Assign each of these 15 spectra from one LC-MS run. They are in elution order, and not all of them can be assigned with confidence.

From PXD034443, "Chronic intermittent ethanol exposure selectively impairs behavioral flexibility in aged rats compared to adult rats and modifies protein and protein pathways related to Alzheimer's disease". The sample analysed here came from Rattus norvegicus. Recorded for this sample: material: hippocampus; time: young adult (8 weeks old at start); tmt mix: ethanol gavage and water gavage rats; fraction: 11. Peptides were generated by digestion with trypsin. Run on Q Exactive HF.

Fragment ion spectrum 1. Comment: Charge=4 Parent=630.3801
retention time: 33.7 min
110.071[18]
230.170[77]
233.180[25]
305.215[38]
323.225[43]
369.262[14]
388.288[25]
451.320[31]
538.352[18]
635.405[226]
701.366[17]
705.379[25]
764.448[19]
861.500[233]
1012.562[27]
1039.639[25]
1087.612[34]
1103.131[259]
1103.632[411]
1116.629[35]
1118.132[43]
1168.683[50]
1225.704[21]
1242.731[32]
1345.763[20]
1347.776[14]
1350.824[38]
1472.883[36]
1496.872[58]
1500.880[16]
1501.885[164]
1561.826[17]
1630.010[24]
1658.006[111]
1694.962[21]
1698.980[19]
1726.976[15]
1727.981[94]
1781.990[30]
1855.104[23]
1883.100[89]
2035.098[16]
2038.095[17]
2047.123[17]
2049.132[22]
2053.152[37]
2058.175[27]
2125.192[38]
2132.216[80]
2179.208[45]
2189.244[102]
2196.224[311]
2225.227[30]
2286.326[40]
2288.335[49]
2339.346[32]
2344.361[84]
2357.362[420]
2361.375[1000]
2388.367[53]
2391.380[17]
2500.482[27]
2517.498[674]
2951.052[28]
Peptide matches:
1. [+304.2071]-K[+304.2071]SSQEGK[+304.2071]PEPSK[+304.2071] (fairly confident, 90%)
Backbone bonds with an ion: 10 of 11
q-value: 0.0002
Assigned peaks: 305.215 = intact tag, 369.262 = b1(2+), 451.320 = y1, 538.352 = y2, 635.405 = y3, 764.448 = y4, 861.500 = y5, 1039.639 = b4, 1168.683 = b5, 1225.704 = b6, 1350.824 = y7, 1630.010 = a7, 1658.006 = b7, 1694.962 = y10, 1781.990 = y11

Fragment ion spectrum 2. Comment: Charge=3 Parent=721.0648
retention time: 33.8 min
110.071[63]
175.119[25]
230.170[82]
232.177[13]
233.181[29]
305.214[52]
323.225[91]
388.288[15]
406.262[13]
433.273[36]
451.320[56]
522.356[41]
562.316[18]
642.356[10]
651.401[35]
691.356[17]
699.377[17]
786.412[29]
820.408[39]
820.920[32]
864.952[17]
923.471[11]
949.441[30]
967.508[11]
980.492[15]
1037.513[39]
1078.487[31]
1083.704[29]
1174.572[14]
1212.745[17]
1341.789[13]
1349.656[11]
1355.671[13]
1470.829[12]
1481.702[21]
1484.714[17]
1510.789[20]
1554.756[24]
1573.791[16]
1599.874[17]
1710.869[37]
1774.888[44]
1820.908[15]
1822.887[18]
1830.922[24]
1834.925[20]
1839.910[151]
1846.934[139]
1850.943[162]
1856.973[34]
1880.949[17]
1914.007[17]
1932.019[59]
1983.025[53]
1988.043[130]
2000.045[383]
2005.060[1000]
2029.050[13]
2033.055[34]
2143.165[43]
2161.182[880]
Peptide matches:
1. [+304.2071]-QEEEEEK[+304.2071]EAK[+304.2071] (fairly confident, 90%)
Backbone bonds with an ion: 9 of 9
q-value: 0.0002
Taxon: Rattus norvegicus
Assigned peaks: 305.214 = intact tag, 433.273 = b1, 451.320 = y1, 522.356 = y2, 562.316 = b2, 651.401 = y3, 691.356 = b3, 820.408 = b4, 949.441 = b5, 1078.487 = b6, 1083.704 = y4, 1212.745 = y5, 1341.789 = y6, 1470.829 = y7, 1510.789 = b7, 1599.874 = y8, 1710.869 = b9, 2161.182 = prec

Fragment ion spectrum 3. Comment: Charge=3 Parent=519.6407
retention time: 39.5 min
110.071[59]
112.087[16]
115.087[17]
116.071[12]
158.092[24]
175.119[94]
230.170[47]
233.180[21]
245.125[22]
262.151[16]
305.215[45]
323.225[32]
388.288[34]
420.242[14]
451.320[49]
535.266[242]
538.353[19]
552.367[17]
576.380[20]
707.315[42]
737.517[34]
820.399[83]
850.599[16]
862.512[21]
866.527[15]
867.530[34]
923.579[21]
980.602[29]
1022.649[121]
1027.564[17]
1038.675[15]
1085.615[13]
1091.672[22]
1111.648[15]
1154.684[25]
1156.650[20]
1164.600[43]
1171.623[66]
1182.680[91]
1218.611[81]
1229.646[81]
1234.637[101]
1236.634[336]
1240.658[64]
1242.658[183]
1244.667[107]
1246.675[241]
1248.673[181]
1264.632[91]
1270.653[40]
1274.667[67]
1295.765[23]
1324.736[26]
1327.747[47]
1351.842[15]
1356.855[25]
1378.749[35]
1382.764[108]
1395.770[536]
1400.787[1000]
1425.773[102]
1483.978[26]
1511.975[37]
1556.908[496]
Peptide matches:
1. [+304.2071]-K[+304.2071]LGDC[+57.0215]ISR (fairly confident, 90%)
Backbone bonds with an ion: 6 of 7
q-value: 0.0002
Taxon: Rattus norvegicus
Assigned peaks: 112.087 = immonium R-17, 158.092 = y1-17, 175.119 = y1, 245.125 = y2-17, 262.151 = y2, 305.215 = intact tag, 535.266 = y4, 707.315 = y6, 737.517 = b1, 820.399 = y7, 850.599 = b2, 1022.649 = b4, 1154.684 = a5, 1182.680 = b5, 1295.765 = b6, 1556.908 = prec

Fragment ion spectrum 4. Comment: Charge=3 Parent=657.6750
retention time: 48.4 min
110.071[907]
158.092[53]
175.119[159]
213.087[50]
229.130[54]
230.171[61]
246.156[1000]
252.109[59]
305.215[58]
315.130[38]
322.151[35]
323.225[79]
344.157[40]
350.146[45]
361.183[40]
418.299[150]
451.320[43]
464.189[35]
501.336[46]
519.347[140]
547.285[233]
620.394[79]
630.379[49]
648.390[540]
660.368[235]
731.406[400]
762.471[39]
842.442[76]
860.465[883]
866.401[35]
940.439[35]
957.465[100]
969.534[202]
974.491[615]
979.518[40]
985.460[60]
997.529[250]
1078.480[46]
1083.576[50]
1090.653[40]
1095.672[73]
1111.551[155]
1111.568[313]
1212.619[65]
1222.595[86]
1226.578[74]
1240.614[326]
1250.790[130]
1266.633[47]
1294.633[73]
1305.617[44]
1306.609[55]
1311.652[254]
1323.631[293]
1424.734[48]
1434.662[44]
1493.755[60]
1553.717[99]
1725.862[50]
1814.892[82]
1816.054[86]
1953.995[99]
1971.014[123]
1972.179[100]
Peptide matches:
1. [+304.2071]-LTEPDHNEALSVDAR (confident, 99%)
Backbone bonds with an ion: 13 of 14
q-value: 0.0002
Taxon: Rattus norvegicus
Assigned peaks: 110.071 = immonium H, 158.092 = y1-17, 175.119 = y1, 213.087 = PD internal, 229.130 = y2-17, 246.156 = y2, 252.109 = HN internal, 305.215 = intact tag, 315.130 = NEA internal, 344.157 = y3-17, 350.146 = PDH internal, 361.183 = y3, 418.299 = b1, 464.189 = PDHN internal, 501.336 = b2-18, 519.347 = b2, 547.285 = y5, 620.394 = a3, 630.379 = b3-18, 648.390 = b3, 660.368 = y6, 731.406 = y7, 860.465 = b5, 957.465 = y9-17, 969.534 = a6, 974.491 = y9, 979.518 = b6-18, 997.529 = b6, 1083.576 = a7, 1111.551 = y10, 1111.568 = b7, 1212.619 = a8, 1222.595 = b8-18, 1226.578 = y11, 1240.614 = b8, 1294.633 = b9-17, 1305.617 = y12-18, 1306.609 = y12-17, 1311.652 = b9, 1323.631 = y12, 1424.734 = b10, 1434.662 = y13-18, 1493.755 = b11-18, 1553.717 = y14, 1725.862 = b13, 1971.014 = prec

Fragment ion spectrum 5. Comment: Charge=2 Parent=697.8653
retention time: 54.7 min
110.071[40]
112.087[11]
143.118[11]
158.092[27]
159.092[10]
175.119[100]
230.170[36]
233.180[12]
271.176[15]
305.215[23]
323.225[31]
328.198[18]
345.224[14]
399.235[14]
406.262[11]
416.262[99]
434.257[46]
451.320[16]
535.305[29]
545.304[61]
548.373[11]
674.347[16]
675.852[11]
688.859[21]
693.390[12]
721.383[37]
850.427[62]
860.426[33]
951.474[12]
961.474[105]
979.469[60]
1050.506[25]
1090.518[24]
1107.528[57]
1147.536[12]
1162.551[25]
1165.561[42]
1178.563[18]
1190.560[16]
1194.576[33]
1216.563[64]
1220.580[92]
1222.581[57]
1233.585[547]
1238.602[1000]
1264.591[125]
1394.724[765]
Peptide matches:
1. [+304.2071]-ETWEEAGLR (confident, 99%)
Backbone bonds with an ion: 8 of 8
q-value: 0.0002
Taxon: Rattus norvegicus
Assigned peaks: 112.087 = immonium R-17, 158.092 = y1-17, 159.092 = immonium W, 175.119 = y1, 271.176 = y2-17, 305.215 = intact tag, 328.198 = y3-17, 345.224 = y3, 399.235 = y4-17, 406.262 = a1, 416.262 = y4, 434.257 = b1, 535.305 = b2, 545.304 = y5, 674.347 = y6, 688.859 = prec-18(2+), 693.390 = a3, 721.383 = b3, 850.427 = b4, 860.426 = y7, 951.474 = a5, 961.474 = y8, 979.469 = b5, 1050.506 = b6, 1107.528 = b7, 1394.724 = prec

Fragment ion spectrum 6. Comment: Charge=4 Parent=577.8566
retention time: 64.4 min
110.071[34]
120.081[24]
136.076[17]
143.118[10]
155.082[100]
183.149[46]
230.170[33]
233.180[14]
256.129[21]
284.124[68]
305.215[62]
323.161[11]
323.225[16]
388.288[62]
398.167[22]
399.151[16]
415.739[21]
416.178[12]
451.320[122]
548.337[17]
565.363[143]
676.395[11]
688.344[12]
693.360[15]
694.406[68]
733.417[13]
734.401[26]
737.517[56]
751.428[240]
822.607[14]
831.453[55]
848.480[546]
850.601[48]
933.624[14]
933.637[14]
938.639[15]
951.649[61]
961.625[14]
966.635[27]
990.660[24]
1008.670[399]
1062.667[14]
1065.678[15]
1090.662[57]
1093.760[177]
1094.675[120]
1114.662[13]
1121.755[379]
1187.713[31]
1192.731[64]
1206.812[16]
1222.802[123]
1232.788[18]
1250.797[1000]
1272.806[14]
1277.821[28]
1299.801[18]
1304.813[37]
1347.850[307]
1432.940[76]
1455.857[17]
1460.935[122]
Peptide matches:
1. [+304.2071]-K[+304.2071]ITGIEPLPGENK[+304.2071] (confident, 99%)
Backbone bonds with an ion: 12 of 12
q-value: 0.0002
Taxon: Rattus norvegicus
Assigned peaks: 155.082 = PG internal, 284.124 = PGE internal, 305.215 = intact tag, 398.167 = PGEN internal, 415.739 = y5-18(2+), 451.320 = y1, 548.337 = y2-17, 565.363 = y2, 676.395 = y3-18, 694.406 = y3, 733.417 = y4-18, 734.401 = y4-17, 737.517 = b1, 751.428 = y4, 822.607 = a2, 831.453 = y5-17, 848.480 = y5, 850.601 = b2, 933.637 = b3-18, 951.649 = b3, 990.660 = b4-18, 1008.670 = b4, 1093.760 = a5, 1121.755 = b5, 1222.802 = a6, 1232.788 = b6-18, 1250.797 = b6, 1347.850 = b7, 1432.940 = a8, 1460.935 = b8

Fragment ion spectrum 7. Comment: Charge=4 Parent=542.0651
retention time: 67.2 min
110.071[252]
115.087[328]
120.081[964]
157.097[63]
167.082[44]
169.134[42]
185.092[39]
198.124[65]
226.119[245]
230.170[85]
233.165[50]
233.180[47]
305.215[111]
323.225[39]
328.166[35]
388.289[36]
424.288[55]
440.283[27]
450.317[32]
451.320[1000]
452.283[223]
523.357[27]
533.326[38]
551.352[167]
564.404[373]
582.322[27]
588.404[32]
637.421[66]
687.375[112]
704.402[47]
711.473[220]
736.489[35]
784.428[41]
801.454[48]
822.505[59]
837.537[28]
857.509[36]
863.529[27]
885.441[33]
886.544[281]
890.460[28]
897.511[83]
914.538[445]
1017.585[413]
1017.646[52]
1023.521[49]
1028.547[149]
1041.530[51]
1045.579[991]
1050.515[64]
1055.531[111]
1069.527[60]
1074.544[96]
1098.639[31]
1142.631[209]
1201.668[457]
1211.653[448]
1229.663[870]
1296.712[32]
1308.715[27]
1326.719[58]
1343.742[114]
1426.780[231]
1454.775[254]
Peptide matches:
1. [+304.2071]-NREPLMPSPQFIK[+304.2071] (confident, 99%)
Backbone bonds with an ion: 10 of 12
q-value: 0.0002
Taxon: Rattus norvegicus
Assigned peaks: 120.081 = immonium F, 157.097 = PS-28 internal, 167.082 = PS-18 internal, 185.092 = PS internal, 198.124 = PQ-28 internal, 226.119 = PQ internal, 305.215 = intact tag, 451.320 = y1, 564.404 = y2, 687.375 = b3-17, 704.402 = b3, 711.473 = y3, 784.428 = b4-17, 801.454 = b4, 822.505 = y4-17, 886.544 = a5, 897.511 = b5-17, 914.538 = b5, 1017.585 = a6, 1028.547 = b6-17, 1045.579 = b6, 1142.631 = b7, 1201.668 = a8, 1211.653 = b8-18, 1229.663 = b8, 1308.715 = b9-18, 1326.719 = b9, 1426.780 = a10, 1454.775 = b10

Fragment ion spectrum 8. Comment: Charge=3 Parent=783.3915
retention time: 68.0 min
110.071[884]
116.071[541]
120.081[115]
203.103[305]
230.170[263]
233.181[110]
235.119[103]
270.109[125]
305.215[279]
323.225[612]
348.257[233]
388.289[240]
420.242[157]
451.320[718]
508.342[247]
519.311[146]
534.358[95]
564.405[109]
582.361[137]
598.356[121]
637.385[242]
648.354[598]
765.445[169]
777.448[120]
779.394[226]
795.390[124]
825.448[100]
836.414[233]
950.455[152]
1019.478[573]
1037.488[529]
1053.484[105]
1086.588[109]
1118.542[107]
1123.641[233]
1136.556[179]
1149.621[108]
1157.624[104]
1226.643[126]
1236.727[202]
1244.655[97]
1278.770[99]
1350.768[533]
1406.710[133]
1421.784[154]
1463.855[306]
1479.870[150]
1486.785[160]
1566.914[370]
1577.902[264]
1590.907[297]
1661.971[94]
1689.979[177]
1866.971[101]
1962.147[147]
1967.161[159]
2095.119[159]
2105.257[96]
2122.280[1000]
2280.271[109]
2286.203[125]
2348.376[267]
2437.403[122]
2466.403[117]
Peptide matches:
1. [+304.2071]-DVEMGNSVIEENEM[+15.9949]K[+304.2071] (confident, 99%)
Backbone bonds with an ion: 10 of 14
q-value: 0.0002
Taxon: Rattus norvegicus
Assigned peaks: 305.215 = intact tag, 420.242 = b1, 451.320 = y1, 519.311 = b2, 534.358 = y2-64, 598.356 = y2, 648.354 = b3, 777.448 = y4-64, 779.394 = b4, 836.414 = b5, 950.455 = b6, 1019.478 = b7-18, 1037.488 = b7, 1118.542 = b8-18, 1136.556 = b8
Probably mixed in: [+304.2071]-VSHVSTGGGASLELLEGK[+304.2071], 3+, precursor 783.78. Ions: 508.342 = y2, 637.385 = y3, 1086.588 = b9, 1157.624 = b10, 1244.655 = b11, 1486.785 = b13

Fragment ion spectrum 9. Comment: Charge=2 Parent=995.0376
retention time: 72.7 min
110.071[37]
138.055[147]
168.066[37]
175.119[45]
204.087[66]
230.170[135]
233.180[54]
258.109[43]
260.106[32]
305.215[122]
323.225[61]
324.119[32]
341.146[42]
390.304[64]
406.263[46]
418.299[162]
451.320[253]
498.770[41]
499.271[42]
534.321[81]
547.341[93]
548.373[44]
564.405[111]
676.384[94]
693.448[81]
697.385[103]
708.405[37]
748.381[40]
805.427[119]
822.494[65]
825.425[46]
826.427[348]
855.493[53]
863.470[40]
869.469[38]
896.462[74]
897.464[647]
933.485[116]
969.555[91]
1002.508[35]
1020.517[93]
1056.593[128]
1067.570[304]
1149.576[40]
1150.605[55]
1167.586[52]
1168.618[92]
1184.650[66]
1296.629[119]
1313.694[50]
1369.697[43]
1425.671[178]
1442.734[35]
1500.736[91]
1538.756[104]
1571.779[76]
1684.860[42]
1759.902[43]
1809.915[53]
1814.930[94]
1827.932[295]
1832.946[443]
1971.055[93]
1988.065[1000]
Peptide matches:
1. [+304.2071]-IEEEQSFEELK[+304.2071] (confident, 99%)
Backbone bonds with an ion: 10 of 10
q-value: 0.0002
Assigned peaks: 305.215 = intact tag, 390.304 = a1, 418.299 = b1, 451.320 = y1, 547.341 = b2, 564.405 = y2, 676.384 = b3, 693.448 = y3, 805.427 = b4, 822.494 = y4, 933.485 = b5, 969.555 = y5, 1002.508 = b6-18, 1020.517 = b6, 1056.593 = y6, 1149.576 = b7-18, 1167.586 = b7, 1184.650 = y7, 1296.629 = b8, 1313.694 = y8, 1425.671 = b9, 1442.734 = y9, 1538.756 = b10, 1571.779 = y10

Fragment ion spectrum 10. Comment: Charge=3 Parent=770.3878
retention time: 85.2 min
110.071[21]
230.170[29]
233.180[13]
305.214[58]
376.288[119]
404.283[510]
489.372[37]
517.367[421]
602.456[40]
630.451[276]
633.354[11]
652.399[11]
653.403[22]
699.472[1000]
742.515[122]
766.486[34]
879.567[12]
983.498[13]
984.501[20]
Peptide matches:
1. [+304.2071]-AQEHIFGMVLMNDWSAR (tentative, 60%)
Assigned peaks: 110.071 = immonium H, 305.214 = intact tag, 633.354 = b3

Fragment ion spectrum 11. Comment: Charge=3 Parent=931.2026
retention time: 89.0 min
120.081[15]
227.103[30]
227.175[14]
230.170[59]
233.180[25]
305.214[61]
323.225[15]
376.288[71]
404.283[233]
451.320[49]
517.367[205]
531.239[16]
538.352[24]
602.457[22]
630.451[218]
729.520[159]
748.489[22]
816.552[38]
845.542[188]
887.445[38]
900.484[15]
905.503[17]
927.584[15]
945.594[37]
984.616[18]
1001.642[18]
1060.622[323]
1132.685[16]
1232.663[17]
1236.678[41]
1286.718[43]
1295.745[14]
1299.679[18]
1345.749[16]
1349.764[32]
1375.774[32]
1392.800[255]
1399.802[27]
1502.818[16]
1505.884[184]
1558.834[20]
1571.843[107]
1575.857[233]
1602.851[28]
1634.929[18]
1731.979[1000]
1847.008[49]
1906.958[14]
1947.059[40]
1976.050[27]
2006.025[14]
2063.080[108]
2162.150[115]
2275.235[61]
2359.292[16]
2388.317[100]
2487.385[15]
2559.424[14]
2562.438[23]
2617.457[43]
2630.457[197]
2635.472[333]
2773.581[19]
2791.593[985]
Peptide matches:
1. [+304.2071]-VLIVSEDPELPYMRPPLSK[+304.2071] (confident, 99%)
Backbone bonds with an ion: 17 of 18
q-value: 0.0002
Taxon: Rattus norvegicus
Assigned peaks: 227.103 = PE internal, 227.175 = LI internal, 305.214 = intact tag, 376.288 = a1, 404.283 = b1, 451.320 = y1, 517.367 = b2, 538.352 = y2, 602.457 = a3, 630.451 = b3, 729.520 = b4, 748.489 = y4, 816.552 = b5, 845.542 = y5, 927.584 = b6-18, 945.594 = b6, 984.616 = y6-17, 1001.642 = y6, 1060.622 = b7, 1132.685 = y7, 1286.718 = b9, 1295.745 = y8, 1375.774 = y9-17, 1392.800 = y9, 1399.802 = b10, 1505.884 = y10, 1634.929 = y11, 1731.979 = y12, 1847.008 = y13, 1947.059 = b14, 1976.050 = y14, 2063.080 = y15, 2162.150 = y16, 2275.235 = y17, 2388.317 = y18, 2791.593 = prec

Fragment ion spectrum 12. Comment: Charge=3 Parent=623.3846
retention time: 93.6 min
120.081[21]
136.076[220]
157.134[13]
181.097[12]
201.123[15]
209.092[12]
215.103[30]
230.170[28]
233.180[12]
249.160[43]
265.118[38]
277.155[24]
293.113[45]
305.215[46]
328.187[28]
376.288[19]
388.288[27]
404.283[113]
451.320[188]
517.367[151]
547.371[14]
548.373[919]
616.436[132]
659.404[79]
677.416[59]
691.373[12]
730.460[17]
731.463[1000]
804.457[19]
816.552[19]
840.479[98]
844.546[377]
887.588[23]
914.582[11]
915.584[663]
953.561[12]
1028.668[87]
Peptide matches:
1. [+304.2071]-VLVDLAIYEPK[+304.2071] (confident, 99%)
Backbone bonds with an ion: 10 of 10
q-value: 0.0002
Taxon: Rattus norvegicus
Assigned peaks: 136.076 = immonium Y, 215.103 = VD internal, 249.160 = IY-28 internal, 265.118 = YE-28 internal, 277.155 = IY internal, 293.113 = YE internal, 305.215 = intact tag, 328.187 = LVD internal, 376.288 = a1, 404.283 = b1, 451.320 = y1, 517.367 = b2, 548.373 = y2, 616.436 = b3, 659.404 = y3-18, 677.416 = y3, 731.463 = b4, 816.552 = a5, 840.479 = y4, 844.546 = b5, 887.588 = a6, 915.584 = b6, 953.561 = y5, 1028.668 = b7

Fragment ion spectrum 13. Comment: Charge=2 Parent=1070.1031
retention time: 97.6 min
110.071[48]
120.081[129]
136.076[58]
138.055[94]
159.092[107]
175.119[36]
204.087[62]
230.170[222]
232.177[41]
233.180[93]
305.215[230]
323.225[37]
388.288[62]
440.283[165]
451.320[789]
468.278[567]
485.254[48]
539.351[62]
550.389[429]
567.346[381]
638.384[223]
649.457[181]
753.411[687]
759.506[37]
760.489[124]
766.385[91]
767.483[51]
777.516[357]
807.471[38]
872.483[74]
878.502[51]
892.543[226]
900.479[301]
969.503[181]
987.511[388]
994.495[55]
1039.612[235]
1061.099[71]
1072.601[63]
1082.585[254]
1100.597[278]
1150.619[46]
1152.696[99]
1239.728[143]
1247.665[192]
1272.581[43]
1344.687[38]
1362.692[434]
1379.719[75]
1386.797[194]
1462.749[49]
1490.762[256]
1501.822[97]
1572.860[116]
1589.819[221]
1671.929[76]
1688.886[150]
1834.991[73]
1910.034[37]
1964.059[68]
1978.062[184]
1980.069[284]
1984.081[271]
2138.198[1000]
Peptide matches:
1. [+304.2071]-YVADFSLFDQVVK[+304.2071] (confident, 99%)
Backbone bonds with an ion: 12 of 12
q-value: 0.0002
Taxon: Rattus norvegicus
Assigned peaks: 120.081 = immonium F, 136.076 = immonium Y, 305.215 = intact tag, 440.283 = a1, 451.320 = y1, 468.278 = b1, 539.351 = a2, 550.389 = y2, 567.346 = b2, 638.384 = b3, 649.457 = y3, 753.411 = b4, 759.506 = y4-18, 760.489 = y4-17, 777.516 = y4, 872.483 = a5, 892.543 = y5, 900.479 = b5, 969.503 = b6-18, 987.511 = b6, 1039.612 = y6, 1061.099 = prec-18(2+), 1072.601 = a7, 1082.585 = b7-18, 1100.597 = b7, 1152.696 = y7, 1239.728 = y8, 1247.665 = b8, 1344.687 = b9-18, 1362.692 = b9, 1386.797 = y9, 1462.749 = a10, 1490.762 = b10, 1501.822 = y10, 1572.860 = y11, 1589.819 = b11, 1671.929 = y12, 1688.886 = b12

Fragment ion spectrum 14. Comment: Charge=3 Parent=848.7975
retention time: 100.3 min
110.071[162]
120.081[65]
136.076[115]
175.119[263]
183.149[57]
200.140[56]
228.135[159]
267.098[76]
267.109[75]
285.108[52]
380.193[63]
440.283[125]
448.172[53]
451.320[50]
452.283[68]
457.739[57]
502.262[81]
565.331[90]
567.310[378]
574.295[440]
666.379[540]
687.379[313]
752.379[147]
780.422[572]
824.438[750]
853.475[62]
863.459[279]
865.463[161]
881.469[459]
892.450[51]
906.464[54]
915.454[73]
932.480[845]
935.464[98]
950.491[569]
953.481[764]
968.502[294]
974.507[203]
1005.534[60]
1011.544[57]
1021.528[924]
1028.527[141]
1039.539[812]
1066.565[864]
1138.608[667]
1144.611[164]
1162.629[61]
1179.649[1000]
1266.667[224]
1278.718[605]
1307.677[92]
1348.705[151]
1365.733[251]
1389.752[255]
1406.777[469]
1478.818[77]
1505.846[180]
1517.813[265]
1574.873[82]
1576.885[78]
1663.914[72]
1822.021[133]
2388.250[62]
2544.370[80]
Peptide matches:
1. [+304.2071]-FDVNTSAVQVLIEHIGNLDR (confident, 99%)
Backbone bonds with an ion: 16 of 19
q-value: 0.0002
Taxon: Rattus norvegicus
Assigned peaks: 110.071 = immonium H, 120.081 = immonium F, 175.119 = y1, 200.140 = VQ-28 internal, 228.135 = VQ internal, 267.109 = EH internal, 380.193 = IEH internal, 452.283 = b1, 567.310 = b2, 574.295 = y5, 666.379 = b3, 687.379 = y6, 780.422 = b4, 824.438 = y7, 853.475 = a5, 863.459 = b5-18, 881.469 = b5, 935.464 = y8-18, 950.491 = b6-18, 953.481 = y8, 968.502 = b6, 1011.544 = a7, 1021.528 = b7-18, 1039.539 = b7, 1066.565 = y9, 1138.608 = b8, 1162.629 = y10-17, 1179.649 = y10, 1266.667 = b9, 1278.718 = y11, 1348.705 = b10-17, 1365.733 = b10, 1389.752 = y12-17, 1406.777 = y12, 1478.818 = b11, 1505.846 = y13, 1574.873 = b12-17, 1576.885 = y14, 1663.914 = y15, 2544.370 = prec

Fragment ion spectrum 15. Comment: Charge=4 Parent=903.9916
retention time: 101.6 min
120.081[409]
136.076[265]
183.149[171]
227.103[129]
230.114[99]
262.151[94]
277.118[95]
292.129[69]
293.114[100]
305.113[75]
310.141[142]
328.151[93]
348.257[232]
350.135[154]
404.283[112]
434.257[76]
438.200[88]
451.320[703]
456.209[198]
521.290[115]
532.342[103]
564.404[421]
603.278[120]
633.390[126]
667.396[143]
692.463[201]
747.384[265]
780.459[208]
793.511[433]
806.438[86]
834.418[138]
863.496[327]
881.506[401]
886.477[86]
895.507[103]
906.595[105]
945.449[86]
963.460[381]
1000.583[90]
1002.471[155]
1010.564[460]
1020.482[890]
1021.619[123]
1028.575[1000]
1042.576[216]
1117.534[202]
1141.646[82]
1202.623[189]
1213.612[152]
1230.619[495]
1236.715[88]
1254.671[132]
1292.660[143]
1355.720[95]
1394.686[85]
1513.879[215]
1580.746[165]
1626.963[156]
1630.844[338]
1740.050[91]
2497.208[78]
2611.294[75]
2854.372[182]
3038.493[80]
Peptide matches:
1. [+304.2071]-VQTFTFPETQFIAVTAYQNTDITQLK[+304.2071] (confident, 99%)
Backbone bonds with an ion: 16 of 25
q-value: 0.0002
Taxon: Rattus norvegicus
Assigned peaks: 120.081 = immonium F, 136.076 = immonium Y, 227.103 = PE internal, 230.114 = QT internal, 292.129 = YQ internal, 310.141 = PET-18 internal, 328.151 = PET internal, 404.283 = b1, 451.320 = y1, 456.209 = PETQ internal, 532.342 = b2, 564.404 = y2, 603.278 = PETQF internal, 633.390 = b3, 692.463 = y3, 780.459 = b4, 793.511 = y4, 863.496 = b5-18, 881.506 = b5, 906.595 = y5, 1000.583 = a6, 1010.564 = b6-18, 1021.619 = y6, 1028.575 = b6, 1236.715 = y8, 1254.671 = b8, 1355.720 = b9, 1630.844 = b11